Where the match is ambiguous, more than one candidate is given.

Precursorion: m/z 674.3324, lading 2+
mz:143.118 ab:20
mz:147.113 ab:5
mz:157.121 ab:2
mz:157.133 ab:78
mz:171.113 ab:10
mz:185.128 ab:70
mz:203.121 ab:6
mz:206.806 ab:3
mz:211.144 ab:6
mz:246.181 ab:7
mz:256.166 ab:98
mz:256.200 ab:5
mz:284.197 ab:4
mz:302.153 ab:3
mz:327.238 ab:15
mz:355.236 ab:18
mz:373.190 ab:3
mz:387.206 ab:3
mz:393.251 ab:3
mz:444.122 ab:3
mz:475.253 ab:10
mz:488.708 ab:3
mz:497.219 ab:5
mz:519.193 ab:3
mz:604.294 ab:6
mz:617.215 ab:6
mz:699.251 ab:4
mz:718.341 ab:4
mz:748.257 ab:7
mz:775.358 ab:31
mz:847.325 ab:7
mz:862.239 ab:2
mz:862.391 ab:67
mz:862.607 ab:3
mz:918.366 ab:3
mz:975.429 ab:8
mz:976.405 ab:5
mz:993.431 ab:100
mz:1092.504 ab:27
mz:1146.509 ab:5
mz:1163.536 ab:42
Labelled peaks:
147.113  y1 +K
246.181  y2 +V
475.253  y4 +ND
604.294  y5 +E
718.341  y6 +N
775.358  y7 +G
862.391  y8 +S
993.431  y9 +M
497.219  y9^2
1092.504  y10 +V
1163.536  y11 +A
185.128  b2 +AI
256.166  b3 +A
355.236  b4 +V
975.429  y9-18
976.405  y9-17
488.708  y9-17^2
1146.509  y11-17
157.133  a2
327.238  a4
143.118  internal-AV-28
171.113  internal-AV
284.197  internal-IAV
302.153  internal-AVM
Top candidate: AIAVMSGNENDVK
Certainty: 99%
Modifications: none | Molecular formula: C55H94N16O21S | Backbone bonds with an ion: 10 of 12 | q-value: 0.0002 | Protein match: SOD_CuZN7 (RvY_04934-1, A0A1D1UTE0) | Organism: Ramazzottius varieornatus | Residues the ladder does not order: A1-I2, N10-D11

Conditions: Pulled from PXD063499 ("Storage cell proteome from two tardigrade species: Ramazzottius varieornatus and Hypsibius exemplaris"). The study's record names Ramazzottius varieornatus and Hypsibius exemplaris. Experimental condition: material: storage cells; treatment: starved 48 h. Protease used: trypsin. The instrument was Orbitrap Exploris 480, and the fragmentation method was HCD.